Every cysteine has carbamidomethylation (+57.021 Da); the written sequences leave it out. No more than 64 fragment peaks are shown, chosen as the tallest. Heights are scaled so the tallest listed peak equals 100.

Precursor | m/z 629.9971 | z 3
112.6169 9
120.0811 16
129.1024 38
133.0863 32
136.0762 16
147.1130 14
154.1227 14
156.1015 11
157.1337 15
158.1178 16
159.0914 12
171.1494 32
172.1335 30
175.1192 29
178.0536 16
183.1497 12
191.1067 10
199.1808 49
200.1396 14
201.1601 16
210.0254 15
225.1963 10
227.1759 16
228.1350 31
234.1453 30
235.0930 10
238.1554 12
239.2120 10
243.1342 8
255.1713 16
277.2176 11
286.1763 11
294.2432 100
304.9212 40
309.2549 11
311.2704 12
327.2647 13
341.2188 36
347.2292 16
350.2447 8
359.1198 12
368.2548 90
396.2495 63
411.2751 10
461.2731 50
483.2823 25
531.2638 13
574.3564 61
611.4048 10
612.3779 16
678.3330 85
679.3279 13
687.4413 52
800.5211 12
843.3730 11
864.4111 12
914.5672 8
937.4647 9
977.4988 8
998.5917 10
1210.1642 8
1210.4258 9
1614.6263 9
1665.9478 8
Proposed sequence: LLQDDEEMNILINLSK
Conf.: near certain
Other candidates: nothing close
Modified residues: none
Elemental formula: C81H138N20O29S
Mass error: +1.9 ppm
Intensity explained: 28%
Cleavages seen: 10 of 15
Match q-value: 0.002
Protein match: Dual specificity calcium/calmodulin-dependent 3',5'-cyclic nucleotide phosphodiesterase 1C (PDE1C, Q14123)
Residues: 308-323
Taxon: Homo sapiens
Precursor neutral mass: 1886.969 Da
Order not shown by the fragments: Q3-E7
Fragment assignments:
574.3564,y5
687.4413,y6
461.2731,y4
199.1808,a2
129.1024,y1-H2O
341.2188,int(NIL)
234.1453,y2
227.1759,b2
347.2292,y3
147.1130,y1
359.1198,int(QDD)
800.5211,y7
843.3730,b7
914.5672,y8

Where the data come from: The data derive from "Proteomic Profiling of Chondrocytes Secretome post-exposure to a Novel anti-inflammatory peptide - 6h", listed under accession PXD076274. Taxon: Homo sapiens. The sample: strain: SW1353. Protease: trypsin. Spectra from Q Exactive HF.